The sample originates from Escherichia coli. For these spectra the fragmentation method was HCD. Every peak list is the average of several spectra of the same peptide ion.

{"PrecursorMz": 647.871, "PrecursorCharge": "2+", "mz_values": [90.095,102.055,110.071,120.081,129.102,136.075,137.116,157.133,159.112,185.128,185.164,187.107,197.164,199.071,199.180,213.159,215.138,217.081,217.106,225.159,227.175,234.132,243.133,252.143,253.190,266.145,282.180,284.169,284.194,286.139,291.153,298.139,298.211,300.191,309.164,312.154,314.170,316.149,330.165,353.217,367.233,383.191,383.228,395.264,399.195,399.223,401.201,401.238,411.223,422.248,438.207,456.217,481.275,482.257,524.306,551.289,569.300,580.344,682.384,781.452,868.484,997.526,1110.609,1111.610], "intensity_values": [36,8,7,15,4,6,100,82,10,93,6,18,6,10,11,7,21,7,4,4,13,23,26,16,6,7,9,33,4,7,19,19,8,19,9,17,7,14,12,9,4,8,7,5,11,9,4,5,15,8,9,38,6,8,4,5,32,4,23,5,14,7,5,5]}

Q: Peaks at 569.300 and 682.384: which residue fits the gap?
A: Observed difference: 113.084. Matching residue: leucine or isoleucine (L/I). Residue mass: 113.084.

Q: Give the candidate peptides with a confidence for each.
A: {"IALESVLLGDK(+8.01)E": "firm, 99%"}

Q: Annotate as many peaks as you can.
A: 102.055 is imm(E), 157.133 is a2, 185.128 is b2, 282.180 is int(SVL-H2O), 284.169 is y2, 284.194 is int(LLG), 286.139 is int(LGD), 298.139 is int(ESV-H2O), 298.211 is b3, 300.191 is int(SVL), 309.164 is int(GDK(+8.01)), 312.154 is int(LES-H2O), 314.170 is int(ALE), 316.149 is int(ESV), 330.165 is int(LES), 399.195 is y3, 399.223 is int(LLGD), 401.201 is int(ALES), 422.248 is int(LGDK(+8.01)), 438.207 is y4-H2O, 456.217 is y4, 551.289 is y5-H2O, 569.300 is y5, 682.384 is y6, 781.452 is y7, 868.484 is y8, 997.526 is y9, 1110.609 is y10, 1111.610 is y10 isotope